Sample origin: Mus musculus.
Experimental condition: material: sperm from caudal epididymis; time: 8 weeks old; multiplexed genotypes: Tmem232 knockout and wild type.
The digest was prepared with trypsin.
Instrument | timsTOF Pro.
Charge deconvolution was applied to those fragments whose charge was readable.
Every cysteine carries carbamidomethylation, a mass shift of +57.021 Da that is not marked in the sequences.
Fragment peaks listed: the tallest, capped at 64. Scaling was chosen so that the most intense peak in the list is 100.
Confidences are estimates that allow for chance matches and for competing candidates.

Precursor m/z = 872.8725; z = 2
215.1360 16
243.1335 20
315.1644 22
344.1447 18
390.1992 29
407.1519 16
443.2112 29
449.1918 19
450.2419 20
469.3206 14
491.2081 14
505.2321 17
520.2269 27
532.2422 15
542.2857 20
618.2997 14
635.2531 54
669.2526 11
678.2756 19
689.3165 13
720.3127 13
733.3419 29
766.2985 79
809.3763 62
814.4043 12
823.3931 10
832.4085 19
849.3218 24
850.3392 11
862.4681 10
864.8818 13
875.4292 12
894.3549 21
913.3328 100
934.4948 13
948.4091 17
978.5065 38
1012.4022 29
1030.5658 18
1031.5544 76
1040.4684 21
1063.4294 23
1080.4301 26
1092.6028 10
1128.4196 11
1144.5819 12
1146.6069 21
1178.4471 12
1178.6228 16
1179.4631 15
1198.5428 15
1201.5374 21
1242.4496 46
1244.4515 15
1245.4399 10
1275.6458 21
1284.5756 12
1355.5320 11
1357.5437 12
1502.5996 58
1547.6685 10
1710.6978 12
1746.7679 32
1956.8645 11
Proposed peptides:
- IEFLDDVM(+15.99)MDACNR: probable
- IEFLDDVMM(+15.99)DACNR: outside chance
These differ only in where the modification sits.
Mods: oxidation on M8
Theoretical neutral mass: 1743.7266 Da
Bond coverage: 9 of 13
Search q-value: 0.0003
Taxon: Mus musculus
Precursor neutral mass: 1743.730 Da
Interpreted peaks, assuming the first: 449.1918 [y3], 520.2269 [y4], 635.2531 [y5], 766.2985 [y6], 913.3328 [y7], 1012.4022 [y8], 1242.4496 [y10], 1355.5320 [y11], 678.2756 [y11 2+], 1502.5996 [y12], 243.1335 [b2], 390.1992 [b3], 733.3419 [b6], 832.4085 [b7], 1063.4294 [y9-CH4SO], 1178.4471 [y10-CH4SO], 814.4043 [b7-H2O], 215.1360 [a2], 344.1447 [int. LDD], 443.2112 [int. LDDV], 505.2321 [int. EFLD]